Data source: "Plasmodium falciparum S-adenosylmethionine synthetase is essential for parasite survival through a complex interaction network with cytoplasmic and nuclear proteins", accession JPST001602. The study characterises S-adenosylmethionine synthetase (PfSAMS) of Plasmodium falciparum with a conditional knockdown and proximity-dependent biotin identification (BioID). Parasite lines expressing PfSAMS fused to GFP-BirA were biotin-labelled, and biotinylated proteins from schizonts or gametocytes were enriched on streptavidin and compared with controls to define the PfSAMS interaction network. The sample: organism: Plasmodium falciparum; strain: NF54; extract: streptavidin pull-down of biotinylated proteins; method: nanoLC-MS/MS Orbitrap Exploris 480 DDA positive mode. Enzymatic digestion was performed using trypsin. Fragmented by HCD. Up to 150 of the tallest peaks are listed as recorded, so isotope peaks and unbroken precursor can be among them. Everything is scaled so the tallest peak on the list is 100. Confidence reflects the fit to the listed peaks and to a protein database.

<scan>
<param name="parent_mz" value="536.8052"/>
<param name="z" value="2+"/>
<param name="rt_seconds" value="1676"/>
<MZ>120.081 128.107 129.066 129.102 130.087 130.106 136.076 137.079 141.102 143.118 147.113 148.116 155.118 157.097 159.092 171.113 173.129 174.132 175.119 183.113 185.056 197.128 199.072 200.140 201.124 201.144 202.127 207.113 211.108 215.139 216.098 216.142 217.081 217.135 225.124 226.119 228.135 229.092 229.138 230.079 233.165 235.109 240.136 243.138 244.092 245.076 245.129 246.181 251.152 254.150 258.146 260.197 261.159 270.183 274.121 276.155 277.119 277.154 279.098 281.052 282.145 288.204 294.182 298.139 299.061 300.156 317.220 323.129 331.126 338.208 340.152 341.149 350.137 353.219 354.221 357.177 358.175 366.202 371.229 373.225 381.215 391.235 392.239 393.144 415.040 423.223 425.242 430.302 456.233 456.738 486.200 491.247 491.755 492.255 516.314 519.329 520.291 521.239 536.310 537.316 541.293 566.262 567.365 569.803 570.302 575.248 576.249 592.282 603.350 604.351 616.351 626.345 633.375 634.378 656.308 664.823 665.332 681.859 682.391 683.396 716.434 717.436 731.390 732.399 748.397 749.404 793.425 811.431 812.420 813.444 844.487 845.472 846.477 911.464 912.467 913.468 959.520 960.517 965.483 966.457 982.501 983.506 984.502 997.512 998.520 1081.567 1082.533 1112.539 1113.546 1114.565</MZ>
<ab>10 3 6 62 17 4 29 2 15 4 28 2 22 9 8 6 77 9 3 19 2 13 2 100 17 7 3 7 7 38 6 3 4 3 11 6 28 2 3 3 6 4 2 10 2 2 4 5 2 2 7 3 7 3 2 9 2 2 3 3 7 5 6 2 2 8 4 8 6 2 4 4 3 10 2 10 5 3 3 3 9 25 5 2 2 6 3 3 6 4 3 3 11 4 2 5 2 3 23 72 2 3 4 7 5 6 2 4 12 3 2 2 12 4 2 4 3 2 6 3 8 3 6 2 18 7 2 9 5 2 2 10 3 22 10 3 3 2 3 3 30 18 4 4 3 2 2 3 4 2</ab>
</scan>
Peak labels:
175.119 → y1
288.204 → y2
516.314 → y4
603.350 → y5
716.434 → y6
845.472 → y7
959.520 → y8
228.135 → b2
357.177 → b3
211.108 → b2-NH3
340.152 → b3-NH3
200.140 → a2
201.144 → a2 isotope
229.138 → b2 isotope
604.351 → y5 isotope
717.436 → y6 isotope
846.477 → y7 isotope
960.517 → y8 isotope
Suggested sequence: LNELSVELR
Certainty: very strong
Elemental formula: C46H81N13O16; Mass error: +3.2 ppm; Backbone bonds with an ion: 7 of 8; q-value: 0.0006
Further peaks fit a co-eluting peptide: NIEIGVAYDNKPFK, charge 3, m/z 536.62; its peaks: y1 147.113, y2 294.182, y3 391.235, y4 519.329, y5 633.375, y6 748.397, y7 911.464, y8 982.501, y9 1081.567